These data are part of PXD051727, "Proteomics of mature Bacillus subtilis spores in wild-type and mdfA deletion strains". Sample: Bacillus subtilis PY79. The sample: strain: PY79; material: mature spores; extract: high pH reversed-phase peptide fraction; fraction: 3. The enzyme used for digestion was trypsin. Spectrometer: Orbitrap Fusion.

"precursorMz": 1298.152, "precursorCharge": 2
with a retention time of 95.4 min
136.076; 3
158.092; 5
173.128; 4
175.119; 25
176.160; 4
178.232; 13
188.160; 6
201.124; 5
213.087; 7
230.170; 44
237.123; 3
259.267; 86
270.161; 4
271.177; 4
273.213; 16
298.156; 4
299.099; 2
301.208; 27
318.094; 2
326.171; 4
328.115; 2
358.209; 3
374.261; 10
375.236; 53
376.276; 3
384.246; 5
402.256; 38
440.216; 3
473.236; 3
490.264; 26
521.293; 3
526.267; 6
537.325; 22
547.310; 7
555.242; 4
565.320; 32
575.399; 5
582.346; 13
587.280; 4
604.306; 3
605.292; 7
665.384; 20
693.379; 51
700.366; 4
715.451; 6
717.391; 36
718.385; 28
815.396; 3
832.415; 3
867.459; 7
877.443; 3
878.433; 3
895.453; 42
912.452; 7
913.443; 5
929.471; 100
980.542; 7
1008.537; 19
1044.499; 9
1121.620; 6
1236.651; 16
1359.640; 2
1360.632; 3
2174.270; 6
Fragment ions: {"y1": 175.12, "y3": 375.24, "y4": 490.26, "y5": 604.31, "y6": 717.39, "y7": 832.42, "y8": 929.47, "y9": 1044.50, "y12": 1359.64, "b1": 301.21, "b2": 402.26, "b3": 565.32, "b4": 693.38, "b5": 895.45, "b6": 1008.54, "b7": 1121.62, "b8": 1236.65, "y1-NH3": 158.09, "y2-NH3": 271.18, "y3-NH3": 358.21, "y4-NH3": 473.24, "y5-NH3": 587.28, "y6-NH3": 700.37, "y7-NH3": 815.40, "y8-NH3": 912.45, "b2-H2O": 384.25, "b3-H2O": 547.31, "b5-H2O": 877.44, "b5-NH3": 878.43, "a1": 273.21, "a2": 374.26, "a3": 537.33, "a4": 665.38, "a5": 867.46, "a6": 980.54, "int. IS-CO": 173.13, "int. IS": 201.12, "int. DP": 213.09, "int. SDD": 318.09, "int. PDL": 326.17, "int. DDP": 328.12, "int. PDLN": 440.22, "int. PDLND": 555.24, "Imm-Y": 136.08, "whole tag": 230.17, "y12 13C": 1360.63}
Best hit: [TMT6plex]-ATYQW[Oxidation]LIDISDDPDLNDSLR
Probability correct: 0.90
PTMs: a TMT 6/10/11-plex tag on the N-terminus and oxidation on W5; Elemental formula: C111[13C]4H176N27[15N]O40; Theoretical neutral mass: 2594.2703 Da; Intensity explained: 78%; Backbone bonds with an ion: 16 of 19; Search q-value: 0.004; From protein: Protein CotJC (cotJC, Q45538); Residues: 140-159